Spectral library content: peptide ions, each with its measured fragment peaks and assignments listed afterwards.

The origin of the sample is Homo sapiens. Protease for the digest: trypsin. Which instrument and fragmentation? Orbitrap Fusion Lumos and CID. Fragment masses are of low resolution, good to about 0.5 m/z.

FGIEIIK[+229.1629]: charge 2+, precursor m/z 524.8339
273.13 4
318.20 9 b3
357.07 3
361.22 3
375.24 3
376.30 80 y1
377.24 8 y1 13C
403.04 3
407.14 5
413.29 3
419.15 3
422.74 8 y5^2
429.19 11 b4-18
432.20 4
447.18 27 b4
448.17 5 b4 13C
469.14 3
481.16 3
488.46 4
489.36 100 y2
490.34 11 y2 13C
507.02 26
507.90 4
508.97 3
515.21 3
515.92 13 parent-18^2
532.23 12
533.21 4
542.40 7
560.26 44 b5
561.28 8 b5 13C
598.91 6
602.39 32 y3
603.41 5 y3 13C
606.46 5
645.31 6
673.38 34 b6
674.34 6 b6 13C
731.48 21 y4
732.43 6 y4 13C
Probability: 0.99

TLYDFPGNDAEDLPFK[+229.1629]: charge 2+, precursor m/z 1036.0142
376.25 13 y1
620.36 90 y3
621.33 47 y3 13C
622.15 9
640.30 13 b5
716.81 69 y11^2
733.45 22 y4
734.45 10 y4 13C
790.26 55 y12^2
833.48 10
843.21 19
843.88 33
844.75 9
848.05 38
849.45 12
892.23 12
929.28 34 y14^2
976.43 8 y15-18^2
978.52 10
996.14 9
1009.46 10
1018.75 24
1158.50 9
1163.54 14 y8
1164.51 11 y8 13C
1200.23 9
1219.60 8
1224.52 9
1277.57 8 y9
1339.63 9
1421.71 15
1422.71 17
1423.59 9
1431.74 47 y11
1432.73 100
1433.66 21
1434.64 25 b13-17
1435.87 10
1451.74 8 b13
1452.66 42
Probability: 0.99

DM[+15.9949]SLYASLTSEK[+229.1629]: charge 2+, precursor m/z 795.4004
332.07 9 b3-18
376.24 35 y1
445.14 20 b4-18
463.12 8 b4
505.33 40 y2
592.39 64 y3
608.24 7 b5-18
626.31 13 b5
629.18 6
679.30 17 b6-18
693.45 100 y4
694.43 8 y4 13C
697.25 24 b6
719.45 6
763.35 8
766.33 9 b7-18
777.44 34
784.23 7 b7
786.41 23 parent-18^2
806.53 25 y5
862.43 10
879.44 25 b8-18
893.58 65 y6
894.49 10 y6 13C
897.46 28 b8
946.59 7 y7-18
961.49 10
962.55 7
964.56 52 y7
965.47 8 y7 13C
980.51 20 b9-18
998.44 25 b9
1049.39 11
1067.58 15 b10-18
1085.48 9 b10
1127.70 58 y8
1128.68 8 y8 13C
1196.57 20 b11-18
1214.65 12 b11
1327.81 10 y10
Probability: 0.99

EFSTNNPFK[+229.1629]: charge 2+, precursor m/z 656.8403
376.23 27 y1
429.05 6
475.24 5 y6^2
501.45 5
510.01 8
511.07 5
518.77 20 y7^2
519.45 10
523.37 10 y2
561.20 10 b5-18
579.24 4 b5
591.45 4
608.26 4
612.39 6
613.25 7
616.58 4
618.00 4
619.53 8
620.37 100 y3
621.27 20 y3 13C
625.61 4
626.56 5
629.86 12
630.82 10
634.70 5
636.99 5
639.10 40
640.00 14
641.44 8
648.14 24 parent-18^2
675.29 22 b6-18
676.23 14
693.17 13 b6
734.39 26 y4
735.40 5 y4 13C
848.47 7 y5
919.10 12
920.40 6 b8-17
937.36 4 b8
949.54 5 y6
Probability: 0.99

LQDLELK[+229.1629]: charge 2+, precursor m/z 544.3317
225.13 6 b2-17
242.15 24 b2
293.37 7
357.17 25 b3
358.20 10
376.30 100 y1
377.29 8 y1 13C
412.29 5
442.31 11 a4
470.29 27 b4
471.27 20
486.23 6
487.93 12 y6^2
489.40 88 y2
490.32 14 y2 13C
504.33 6
523.04 15
523.89 8
526.45 25
527.38 9
532.31 10
535.54 34 parent-18^2
536.48 6
538.20 10
581.32 9 b5-18
582.26 8
584.35 10
585.36 9
586.31 6
599.27 35 b5
600.29 8 b5 13C
614.52 9
618.41 70 y3
619.44 10 y3 13C
671.21 6
712.40 35 b6
713.36 8 b6 13C
731.50 21 y4
846.54 94 y5
847.57 16 y5 13C
Probability: 0.99